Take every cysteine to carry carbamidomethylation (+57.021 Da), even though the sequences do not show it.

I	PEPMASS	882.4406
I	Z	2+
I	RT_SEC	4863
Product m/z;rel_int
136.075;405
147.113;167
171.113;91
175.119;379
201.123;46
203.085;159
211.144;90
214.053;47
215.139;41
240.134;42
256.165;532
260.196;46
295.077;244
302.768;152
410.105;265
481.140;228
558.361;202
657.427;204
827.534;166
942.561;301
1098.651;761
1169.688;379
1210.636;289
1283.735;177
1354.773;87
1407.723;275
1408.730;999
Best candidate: M[Oxidation]M[Oxidation]DANAGVDAVVANIIK (prob. 99%)
Modified residues: oxidation on M1 and oxidation on M2
Error: +4.1 ppm
Matched intensity: 49%
Backbone bonds with an ion: 11 of 16
Measured neutral mass: 1762.867 Da
Peak assignments:
| m/z | ion |
|---|---|
| 147.113 | y1 |
| 260.196 | y2 |
| 558.361 | y5 |
| 657.427 | y6 |
| 827.534 | y8 |
| 942.561 | y9 |
| 1098.651 | y11 |
| 1169.688 | y12 |
| 1283.735 | y13 |
| 1354.773 | y14 |
| 295.077 | b2 |
| 410.105 | b3 |
| 481.140 | b4 |
| 171.113 | int(AV) |

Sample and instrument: Experimental condition: organism: Homo sapiens (ancient); material: dental calculus; extract: demineralized, SP3 protein extraction. The digestion used trypsin. Tandem mass spectra were obtained on Q Exactive.